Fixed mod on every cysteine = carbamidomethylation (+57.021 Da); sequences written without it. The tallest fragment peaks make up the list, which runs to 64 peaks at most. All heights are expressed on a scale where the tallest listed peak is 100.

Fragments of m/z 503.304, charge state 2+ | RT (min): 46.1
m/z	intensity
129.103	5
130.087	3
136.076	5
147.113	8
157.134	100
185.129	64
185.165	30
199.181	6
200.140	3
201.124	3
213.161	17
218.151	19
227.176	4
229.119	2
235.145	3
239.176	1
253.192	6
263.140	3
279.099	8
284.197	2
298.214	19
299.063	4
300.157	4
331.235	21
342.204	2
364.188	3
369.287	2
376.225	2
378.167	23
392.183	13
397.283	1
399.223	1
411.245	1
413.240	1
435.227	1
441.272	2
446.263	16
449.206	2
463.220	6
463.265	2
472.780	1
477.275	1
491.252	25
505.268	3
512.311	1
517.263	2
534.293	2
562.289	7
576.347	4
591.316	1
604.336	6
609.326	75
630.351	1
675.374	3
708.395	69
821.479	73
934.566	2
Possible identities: {"ALLVYDIAK": "near certain, 99%"}
Mods: none
Elemental formula: C48H80N10O13
Monoisotopic mass: 1004.5906 Da
Bonds covered: 8 of 8
Residues the ladder does not order: none
Fragment assignments:
157.134 → a2
609.326 → y5
821.479 → y7
708.395 → y6
185.129 → b2
185.165 → internal-LV-CO
491.252 → internal-LVYD
378.167 → internal-VYD
331.235 → y3
218.151 → y2
298.214 → b3
213.161 → internal-LV
446.263 → y4
392.183 → internal-YDI
147.113 → y1
279.099 → internal-YD
199.181 → internal-LL-CO
463.220 → internal-YDIA
136.076 → imm. Y
129.103 → y1-H2O
227.176 → internal-LL
300.157 → internal-DIA
200.140 → y2-H2O
201.124 → y2-NH3
130.087 → y1-NH3
263.140 → internal-VY
235.145 → internal-VY-CO
675.374 → b6
229.119 → internal-DI
369.287 → a4
934.566 → y8
376.225 → internal-LVY
397.283 → b4
591.316 → y5-H2O
411.245 → y7++

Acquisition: Species: Homo sapiens. Frag. method: HCD.